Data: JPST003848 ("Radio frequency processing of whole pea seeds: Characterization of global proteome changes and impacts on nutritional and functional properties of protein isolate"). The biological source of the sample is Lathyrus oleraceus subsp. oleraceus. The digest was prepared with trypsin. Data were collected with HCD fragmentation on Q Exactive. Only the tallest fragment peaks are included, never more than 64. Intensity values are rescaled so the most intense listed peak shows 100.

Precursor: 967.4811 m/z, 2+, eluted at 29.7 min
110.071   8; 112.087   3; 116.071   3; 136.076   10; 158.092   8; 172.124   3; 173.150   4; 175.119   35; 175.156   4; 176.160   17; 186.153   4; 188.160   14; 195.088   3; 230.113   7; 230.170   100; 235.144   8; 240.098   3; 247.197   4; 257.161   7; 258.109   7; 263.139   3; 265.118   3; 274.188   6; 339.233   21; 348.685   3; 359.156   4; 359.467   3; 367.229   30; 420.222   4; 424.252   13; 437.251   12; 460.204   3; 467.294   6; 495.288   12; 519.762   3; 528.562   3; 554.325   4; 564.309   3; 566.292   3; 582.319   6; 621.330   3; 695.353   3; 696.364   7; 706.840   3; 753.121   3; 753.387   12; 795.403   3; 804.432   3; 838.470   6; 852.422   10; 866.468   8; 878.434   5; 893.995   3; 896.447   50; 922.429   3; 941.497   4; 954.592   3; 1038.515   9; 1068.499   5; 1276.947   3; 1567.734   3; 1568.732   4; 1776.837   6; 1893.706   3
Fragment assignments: imm(H) at 110.071; imm(R-NH3) at 112.087; imm(Y) at 136.076; y1-NH3 at 158.092; y1 at 175.119; internal-TQ at 230.113; intact tag at 230.170; internal-YV-CO at 235.144; internal-QE-H2O at 240.098; y2-NH3 at 257.161; internal-QE at 258.109; internal-YV at 263.139; y2 at 274.188; a1 at 339.233; internal-TQE at 359.156; b1 at 367.229; y3-NH3 at 420.222; b2 at 424.252; y3 at 437.251; internal-TTQE at 460.204; a3 at 467.294; b3 at 495.288; b10++ at 519.762; a4 at 554.325; b4-H2O at 564.309; y4 at 566.292; b4 at 582.319; b5-H2O at 621.330; b6 at 696.364; b7 at 753.387; y6 at 795.403; a8 at 838.470; b8 at 866.468; y7-H2O at 878.434; y7 at 896.447; b10 at 1038.515; y9 at 1068.499; y16 at 1567.734; y16 iso1 at 1568.732
Call: (tmt)-HGASGGGIGN(deam)TTQEYVR [0.99]
Modified residues: a TMT 6/10/11-plex tag on the N-terminus and deamidation on N10; Formula: C78[13C]4H129N24[15N]O29; Mass error: -0.8 ppm; Matched intensity: 80%; Protein: Dehydrin (KIW84_011009, A0A9D4YMF5); Location: 266-282; Observed mass: 1932.948 Da